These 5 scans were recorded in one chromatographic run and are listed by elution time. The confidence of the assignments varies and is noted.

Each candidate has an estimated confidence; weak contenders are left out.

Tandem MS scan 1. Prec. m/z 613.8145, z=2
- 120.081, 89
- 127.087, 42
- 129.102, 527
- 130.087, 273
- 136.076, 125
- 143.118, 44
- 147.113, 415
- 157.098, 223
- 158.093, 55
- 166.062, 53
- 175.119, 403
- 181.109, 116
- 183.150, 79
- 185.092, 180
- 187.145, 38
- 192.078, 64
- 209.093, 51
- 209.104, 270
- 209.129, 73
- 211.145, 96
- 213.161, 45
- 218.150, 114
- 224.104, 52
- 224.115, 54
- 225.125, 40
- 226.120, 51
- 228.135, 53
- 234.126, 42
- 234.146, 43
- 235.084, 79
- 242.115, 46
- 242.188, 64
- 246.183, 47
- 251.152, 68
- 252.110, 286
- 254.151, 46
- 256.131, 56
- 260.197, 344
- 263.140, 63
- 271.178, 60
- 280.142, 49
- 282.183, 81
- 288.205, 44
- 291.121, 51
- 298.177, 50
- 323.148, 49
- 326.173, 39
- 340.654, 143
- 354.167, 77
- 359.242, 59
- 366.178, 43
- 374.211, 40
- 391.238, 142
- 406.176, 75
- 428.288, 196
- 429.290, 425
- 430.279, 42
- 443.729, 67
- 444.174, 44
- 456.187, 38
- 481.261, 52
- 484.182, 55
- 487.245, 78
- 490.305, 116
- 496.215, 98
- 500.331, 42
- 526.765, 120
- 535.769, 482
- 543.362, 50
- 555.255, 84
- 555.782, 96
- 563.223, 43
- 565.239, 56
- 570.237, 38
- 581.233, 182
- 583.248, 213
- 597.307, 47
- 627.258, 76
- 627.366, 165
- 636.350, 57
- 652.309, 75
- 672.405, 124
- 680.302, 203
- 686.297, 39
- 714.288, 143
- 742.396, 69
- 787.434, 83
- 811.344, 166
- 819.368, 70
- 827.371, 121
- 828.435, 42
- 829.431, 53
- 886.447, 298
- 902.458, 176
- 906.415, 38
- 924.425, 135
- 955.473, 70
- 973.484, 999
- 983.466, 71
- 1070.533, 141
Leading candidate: (+43.01)-LPSGSDHVMLK (near certain)
Explained intensity: 43%
Species: Homo sapiens
Peaks accounted for: 129.102 (a1), 130.087 (y1-NH3), 147.113 (y1), 157.098 (b1), 224.104 (int PSG-H2O), 242.115 (int PSG), 242.188 (y2-H2O), 254.151 (b2), 260.197 (y2), 374.211 (y3-NH3), 391.238 (y3), 443.729 (y8(2+)), 444.174 (int PSGSD), 481.261 (int HVML), 487.245 (y9(2+)), 490.305 (y4), 526.765 (y10-H2O(2+)), 535.769 (y10(2+)), 581.233 (int PSGSDH), 627.366 (y5), 742.396 (y6), 829.431 (y7), 886.447 (y8), 955.473 (y9-H2O), 973.484 (y9), 1070.533 (y10)

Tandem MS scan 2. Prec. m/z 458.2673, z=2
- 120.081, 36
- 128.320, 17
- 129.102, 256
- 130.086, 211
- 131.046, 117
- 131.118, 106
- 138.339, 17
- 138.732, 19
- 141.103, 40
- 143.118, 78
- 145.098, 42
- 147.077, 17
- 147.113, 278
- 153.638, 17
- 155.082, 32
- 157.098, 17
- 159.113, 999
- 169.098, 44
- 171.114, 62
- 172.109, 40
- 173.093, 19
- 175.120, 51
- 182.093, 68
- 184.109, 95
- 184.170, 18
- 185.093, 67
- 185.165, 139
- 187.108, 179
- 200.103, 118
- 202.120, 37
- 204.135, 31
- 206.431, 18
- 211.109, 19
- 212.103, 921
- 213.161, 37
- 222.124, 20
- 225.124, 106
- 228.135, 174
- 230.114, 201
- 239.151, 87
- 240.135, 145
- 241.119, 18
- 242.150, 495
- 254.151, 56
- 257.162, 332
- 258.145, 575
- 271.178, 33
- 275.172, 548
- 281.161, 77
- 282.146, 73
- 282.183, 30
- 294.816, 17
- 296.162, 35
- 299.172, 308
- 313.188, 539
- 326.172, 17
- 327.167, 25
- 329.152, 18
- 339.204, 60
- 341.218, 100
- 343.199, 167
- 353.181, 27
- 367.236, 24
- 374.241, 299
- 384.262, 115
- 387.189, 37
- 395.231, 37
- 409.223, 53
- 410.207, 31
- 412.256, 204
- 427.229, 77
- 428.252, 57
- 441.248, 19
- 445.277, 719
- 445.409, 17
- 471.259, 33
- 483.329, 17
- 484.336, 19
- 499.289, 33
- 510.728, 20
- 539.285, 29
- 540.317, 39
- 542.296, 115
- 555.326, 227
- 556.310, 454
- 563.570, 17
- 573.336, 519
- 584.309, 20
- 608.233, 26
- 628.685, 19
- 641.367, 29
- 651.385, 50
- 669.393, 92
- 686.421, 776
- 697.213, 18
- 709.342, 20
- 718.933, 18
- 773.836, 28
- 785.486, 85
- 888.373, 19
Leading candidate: (+43.01)-SVLQAVQK (toss-up); (+43.01)-SVIQAVQK (long shot)
These differ only by I and L, which have the same mass.
Peaks accounted for (top candidate): 129.102 (y1-H2O), 130.086 (y1-NH3), 131.046 (b1), 143.118 (int AV-CO), 147.113 (y1), 171.114 (int AV), 172.109 (int QA-CO), 185.165 (int VL-CO), 200.103 (int QA), 202.120 (a2), 212.103 (b2-H2O), 213.161 (int VL), 228.135 (int VQ), 230.114 (b2), 242.150 (int LQ), 257.162 (y2-H2O), 258.145 (y2-NH3), 275.172 (y2), 299.172 (int QAV), 313.188 (int LQA), 341.218 (int VLQ), 343.199 (b3), 374.241 (y3), 412.256 (int VLQA), 427.229 (int QAVQ), 428.252 (y4-NH3), 445.277 (y4), 471.259 (b4), 542.296 (b5), 556.310 (y5-NH3), 573.336 (y5), 641.367 (b6), 669.393 (y6-NH3), 686.421 (y6), 785.486 (y7)

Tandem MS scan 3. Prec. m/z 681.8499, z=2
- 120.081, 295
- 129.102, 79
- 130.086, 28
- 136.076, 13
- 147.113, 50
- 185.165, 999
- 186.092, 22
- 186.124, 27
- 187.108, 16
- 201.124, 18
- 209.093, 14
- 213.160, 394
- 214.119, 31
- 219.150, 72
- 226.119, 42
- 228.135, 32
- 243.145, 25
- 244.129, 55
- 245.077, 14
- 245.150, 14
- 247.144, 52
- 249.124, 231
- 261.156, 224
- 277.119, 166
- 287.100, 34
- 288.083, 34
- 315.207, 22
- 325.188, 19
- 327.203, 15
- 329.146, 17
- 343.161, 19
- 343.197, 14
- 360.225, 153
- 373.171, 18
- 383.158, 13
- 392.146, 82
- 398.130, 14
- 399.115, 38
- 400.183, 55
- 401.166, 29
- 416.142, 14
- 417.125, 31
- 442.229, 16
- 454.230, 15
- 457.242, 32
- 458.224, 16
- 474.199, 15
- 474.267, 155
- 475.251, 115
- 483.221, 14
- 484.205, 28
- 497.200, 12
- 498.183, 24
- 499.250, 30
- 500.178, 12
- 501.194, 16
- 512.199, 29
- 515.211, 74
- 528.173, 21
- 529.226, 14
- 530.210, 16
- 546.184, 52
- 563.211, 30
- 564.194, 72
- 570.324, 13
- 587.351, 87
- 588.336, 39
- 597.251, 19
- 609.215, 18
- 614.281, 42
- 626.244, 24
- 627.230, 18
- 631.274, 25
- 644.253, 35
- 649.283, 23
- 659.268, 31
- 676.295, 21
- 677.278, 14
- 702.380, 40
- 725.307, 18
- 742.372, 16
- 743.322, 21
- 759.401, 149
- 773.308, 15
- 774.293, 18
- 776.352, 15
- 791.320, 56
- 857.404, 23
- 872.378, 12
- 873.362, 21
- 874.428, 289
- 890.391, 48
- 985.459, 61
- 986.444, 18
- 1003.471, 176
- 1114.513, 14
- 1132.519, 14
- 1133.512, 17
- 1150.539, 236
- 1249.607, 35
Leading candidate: IVFEDGN(+0.98)INVNK (likely); IVFEDGNIN(+0.98)VNK (long shot)
The doubt is over which residue is modified.
Species: Homo sapiens
Peaks accounted for (top candidate): 120.081 (immonium F), 129.102 (y1-H2O), 130.086 (y1-NH3), 147.113 (y1), 185.165 (a2), 186.124 (int NV-CO), 213.160 (b2), 214.119 (int NV), 219.150 (int VF-CO), 228.135 (int IN), 243.145 (y2-H2O), 244.129 (y2-NH3), 245.077 (int ED), 247.144 (int VF), 249.124 (int FE-CO), 261.156 (y2), 277.119 (int FE), 288.083 (int DGN(+0.98)), 327.203 (int INV), 343.161 (int N(+0.98)IN), 343.197 (y3-NH3), 360.225 (b3), 392.146 (int FED), 400.183 (int GN(+0.98)IN), 401.166 (int DGN(+0.98)I), 417.125 (int EDGN(+0.98)), 442.229 (int N(+0.98)INV), 457.242 (y4-NH3), 474.267 (y4), 570.324 (y5-NH3), 587.351 (y5), 702.380 (y6), 742.372 (y7-NH3), 759.401 (y7), 776.352 (b7), 857.404 (y8-NH3), 874.428 (y8), 985.459 (b9-H2O), 986.444 (b9-NH3), 1003.471 (b9), 1132.519 (y10-H2O), 1133.512 (y10-NH3), 1150.539 (y10), 1249.607 (y11)

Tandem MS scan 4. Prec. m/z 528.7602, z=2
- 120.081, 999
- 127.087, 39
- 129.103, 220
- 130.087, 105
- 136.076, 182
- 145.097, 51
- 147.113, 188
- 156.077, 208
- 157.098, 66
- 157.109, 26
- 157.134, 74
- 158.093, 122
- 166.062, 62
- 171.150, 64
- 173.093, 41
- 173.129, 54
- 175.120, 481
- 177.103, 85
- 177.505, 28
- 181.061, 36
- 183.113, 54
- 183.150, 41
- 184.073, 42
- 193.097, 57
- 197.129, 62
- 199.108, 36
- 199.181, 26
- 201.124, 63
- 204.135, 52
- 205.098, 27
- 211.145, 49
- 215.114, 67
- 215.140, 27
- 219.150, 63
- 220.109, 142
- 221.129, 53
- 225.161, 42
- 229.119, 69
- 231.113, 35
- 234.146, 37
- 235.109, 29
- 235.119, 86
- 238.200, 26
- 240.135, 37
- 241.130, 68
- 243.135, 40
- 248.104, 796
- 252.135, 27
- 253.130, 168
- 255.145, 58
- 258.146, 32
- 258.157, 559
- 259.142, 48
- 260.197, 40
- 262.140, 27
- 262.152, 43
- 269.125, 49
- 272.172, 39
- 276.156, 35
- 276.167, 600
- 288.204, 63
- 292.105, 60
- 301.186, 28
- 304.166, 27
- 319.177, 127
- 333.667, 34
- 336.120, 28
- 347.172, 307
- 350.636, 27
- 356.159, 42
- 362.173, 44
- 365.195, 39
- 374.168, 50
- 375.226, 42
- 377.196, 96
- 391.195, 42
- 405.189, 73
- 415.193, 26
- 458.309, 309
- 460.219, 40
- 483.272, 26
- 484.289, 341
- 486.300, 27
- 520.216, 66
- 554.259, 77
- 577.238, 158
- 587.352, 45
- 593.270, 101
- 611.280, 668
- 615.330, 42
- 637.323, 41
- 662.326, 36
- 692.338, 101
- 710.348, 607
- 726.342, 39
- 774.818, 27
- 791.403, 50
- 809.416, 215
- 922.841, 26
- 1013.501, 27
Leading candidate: (+43.01)-GFVVGYDTR (near certain)
Explained intensity: 59%
Species: Homo sapiens
Peaks accounted for: 120.081 (immonium F), 129.103 (int VG-CO), 136.076 (immonium Y), 157.098 (int VG), 157.109 (y1-H2O), 158.093 (y1-NH3), 175.120 (y1), 220.109 (a2), 248.104 (b2), 258.157 (y2-H2O), 259.142 (y2-NH3), 276.167 (y2), 319.177 (a3), 336.120 (int GYD), 347.172 (b3), 374.168 (y3-NH3), 391.195 (y3), 554.259 (y4), 593.270 (y5-H2O), 611.280 (y5), 692.338 (y6-H2O), 710.348 (y6), 791.403 (y7-H2O), 809.416 (y7)

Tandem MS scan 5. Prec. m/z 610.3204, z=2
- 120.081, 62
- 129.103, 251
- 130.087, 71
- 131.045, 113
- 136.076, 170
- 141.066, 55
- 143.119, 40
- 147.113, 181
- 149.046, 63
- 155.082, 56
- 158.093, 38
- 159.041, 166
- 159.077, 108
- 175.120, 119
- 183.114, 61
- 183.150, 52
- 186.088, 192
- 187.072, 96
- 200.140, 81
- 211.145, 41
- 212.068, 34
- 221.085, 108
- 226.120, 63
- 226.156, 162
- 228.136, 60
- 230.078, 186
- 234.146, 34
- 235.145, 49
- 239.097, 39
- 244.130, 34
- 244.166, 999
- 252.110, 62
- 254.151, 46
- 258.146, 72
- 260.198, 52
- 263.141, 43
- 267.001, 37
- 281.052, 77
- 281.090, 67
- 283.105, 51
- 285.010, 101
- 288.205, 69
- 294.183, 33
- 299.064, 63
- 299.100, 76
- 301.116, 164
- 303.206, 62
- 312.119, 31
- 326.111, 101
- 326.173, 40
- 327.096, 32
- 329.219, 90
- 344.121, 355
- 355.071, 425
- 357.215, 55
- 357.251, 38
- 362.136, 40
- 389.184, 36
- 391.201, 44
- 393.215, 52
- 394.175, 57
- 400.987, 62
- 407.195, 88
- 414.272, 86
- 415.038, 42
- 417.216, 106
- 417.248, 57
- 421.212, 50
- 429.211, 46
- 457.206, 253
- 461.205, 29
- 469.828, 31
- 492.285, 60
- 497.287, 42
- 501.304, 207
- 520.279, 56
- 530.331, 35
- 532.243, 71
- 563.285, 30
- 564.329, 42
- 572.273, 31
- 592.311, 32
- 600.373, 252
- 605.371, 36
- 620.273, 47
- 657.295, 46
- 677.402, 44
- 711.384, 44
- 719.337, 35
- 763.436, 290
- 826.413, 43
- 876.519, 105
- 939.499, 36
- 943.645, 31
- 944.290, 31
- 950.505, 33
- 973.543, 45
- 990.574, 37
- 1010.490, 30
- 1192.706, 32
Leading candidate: (+43.01)-DANLYVSGLPK (near certain)
Explained intensity: 58%
Peaks accounted for: 129.103 (y1-H2O), 130.087 (y1-NH3), 131.045 (a1), 136.076 (immonium Y), 147.113 (y1), 158.093 (int AN-CO), 159.041 (b1), 183.150 (int LP-CO), 186.088 (int AN), 200.140 (int NL-CO), 211.145 (int LP), 212.068 (b2-H2O), 226.120 (int VSG-H2O), 226.156 (y2-H2O), 228.136 (int NL), 230.078 (b2), 235.145 (int YV-CO), 244.130 (int VSG), 244.166 (y2), 258.146 (int SGL), 263.141 (int YV), 326.111 (b3-H2O), 327.096 (b3-NH3), 344.121 (b3), 357.215 (int VSGL), 357.251 (y3), 391.201 (int NLY), 407.195 (int YVSG), 414.272 (y4), 429.211 (a4), 457.206 (b4), 501.304 (y5), 600.373 (y6), 620.273 (b5), 719.337 (b6), 763.436 (y7), 876.519 (y8), 973.543 (y9-NH3)

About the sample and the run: The biological material was derived from Homo sapiens. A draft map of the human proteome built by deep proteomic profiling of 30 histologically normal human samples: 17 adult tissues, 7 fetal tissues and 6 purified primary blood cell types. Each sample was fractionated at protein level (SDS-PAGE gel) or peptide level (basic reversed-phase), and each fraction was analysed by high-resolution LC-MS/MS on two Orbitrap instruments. Recorded for this sample: clinical group: histologically normal; time: fetal; material: brain; extract: basic reversed-phase peptide fractionation; method: basic reversed-phase fractionation, LTQ Orbitrap Elite; fraction: 04. Peptides were generated by digestion with trypsin. Precursor fragmentation: HCD.